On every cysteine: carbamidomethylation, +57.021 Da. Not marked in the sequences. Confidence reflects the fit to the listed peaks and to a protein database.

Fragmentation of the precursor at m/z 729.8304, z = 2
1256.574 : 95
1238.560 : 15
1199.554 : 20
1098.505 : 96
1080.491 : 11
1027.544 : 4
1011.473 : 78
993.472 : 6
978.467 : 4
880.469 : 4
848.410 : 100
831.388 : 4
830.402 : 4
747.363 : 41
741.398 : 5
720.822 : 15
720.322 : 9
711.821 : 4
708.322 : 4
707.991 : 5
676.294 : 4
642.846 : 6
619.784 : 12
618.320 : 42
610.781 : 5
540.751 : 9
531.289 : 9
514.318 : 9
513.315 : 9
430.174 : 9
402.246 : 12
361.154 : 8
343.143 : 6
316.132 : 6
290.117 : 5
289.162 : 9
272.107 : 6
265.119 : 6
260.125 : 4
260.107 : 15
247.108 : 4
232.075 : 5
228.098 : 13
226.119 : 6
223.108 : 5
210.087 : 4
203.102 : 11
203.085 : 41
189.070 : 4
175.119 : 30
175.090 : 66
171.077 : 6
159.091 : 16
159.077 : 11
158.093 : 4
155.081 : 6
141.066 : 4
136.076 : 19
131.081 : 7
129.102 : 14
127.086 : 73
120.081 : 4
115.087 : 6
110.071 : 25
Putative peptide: AMGTSYTESELNR (very high, 99%)
Chemical formula: C59H95N17O24S; Calculated monoisotopic mass: 1457.6457 Da; Precursor error: +0.4 ppm; Bonds covered: 11 of 12; Protein match: (rape) hypothetical protein (DARMORV10_C08P18480.1, A0A816U473); Location: 50-62; Order taken from the database: A1-M2
Peak annotations: 131.08 (internal GT-CO) | 136.08 (Imm-Y) | 141.07 (internal GT-H2O) | 158.09 (y(1)-NH3) | 159.08 (internal GT) | 175.09 (a(2)) | 175.12 (y(1)) | 189.07 (internal MG) | 203.09 (b(2)) | 247.11 (internal YT-H2O) | 260.11 (b(3)) | 265.12 (internal YT) | 272.11 (internal MGT-H2O) | 289.16 (y(2)) | 290.12 (internal MGT) | 343.14 (b(4)-H2O) | 361.15 (b(4)) | 402.25 (y(3)) | 430.17 (b(5)-H2O) | 531.29 (y(4)) | 540.75 (y(9)-H2O++) | 618.32 (y(5)) | 619.78 (y(11)-H2O++) | 720.82 (parent-H2O++) | 747.36 (y(6)) | 830.40 (y(7)-H2O) | 831.39 (y(7)-NH3) | 848.41 (y(7)) | 993.47 (y(8)-H2O) | 1011.47 (y(8)) | 1080.49 (y(9)-H2O) | 1098.51 (y(9)) | 1199.55 (y(10)) | 1238.56 (y(11)-H2O) | 1256.57 (y(11))

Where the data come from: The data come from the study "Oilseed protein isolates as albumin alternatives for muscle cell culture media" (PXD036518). Conditions of this sample: organism: Brassica napus; material: rapeseed protein isolate; extract: alkaline extraction, acid precipitation, soluble at pH 7.2, ultrafiltration 3 kDa. Cleavage enzyme: trypsin. Acquisition: HCD on Orbitrap Exploris 480.